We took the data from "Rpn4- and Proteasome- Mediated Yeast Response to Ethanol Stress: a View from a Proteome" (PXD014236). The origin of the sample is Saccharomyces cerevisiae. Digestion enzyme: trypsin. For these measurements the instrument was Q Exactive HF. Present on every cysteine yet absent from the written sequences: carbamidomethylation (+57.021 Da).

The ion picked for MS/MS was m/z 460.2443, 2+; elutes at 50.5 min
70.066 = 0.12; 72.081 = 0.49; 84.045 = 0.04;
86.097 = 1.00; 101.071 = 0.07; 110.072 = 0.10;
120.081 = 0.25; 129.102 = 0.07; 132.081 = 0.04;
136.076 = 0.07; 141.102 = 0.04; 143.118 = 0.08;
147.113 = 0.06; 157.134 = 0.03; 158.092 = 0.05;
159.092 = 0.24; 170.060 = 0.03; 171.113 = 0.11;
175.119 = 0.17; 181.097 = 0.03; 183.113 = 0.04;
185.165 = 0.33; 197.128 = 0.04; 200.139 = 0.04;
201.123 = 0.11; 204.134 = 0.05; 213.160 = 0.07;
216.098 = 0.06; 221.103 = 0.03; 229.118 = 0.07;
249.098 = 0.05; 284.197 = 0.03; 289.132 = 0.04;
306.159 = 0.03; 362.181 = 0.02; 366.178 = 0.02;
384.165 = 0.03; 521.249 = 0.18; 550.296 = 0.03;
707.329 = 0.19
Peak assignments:
- 86.097: immonium L/I
- 72.081: immonium V
- 185.165: a2
- 159.092: immonium W
- 707.329: y5
- 521.249: y4
- 175.119: y1
- 213.160: b2
- 101.071: immonium Q
- 216.098: SQ internal
- 158.092: y1-NH3
- 84.045: immonium Q-NH3
- 289.132: y2-NH3
- 306.159: y2
Interpretation: VLWSQMR (good, 90%)
Mods: none
Elemental formula: C41H66N12O10S
Explained intensity: 65%
Bond coverage: 4 of 6
Protein: Transketolase 1 (TKL1, P23254)
Observed mass: 918.474 Da
Cleavage: one end was not made by the enzyme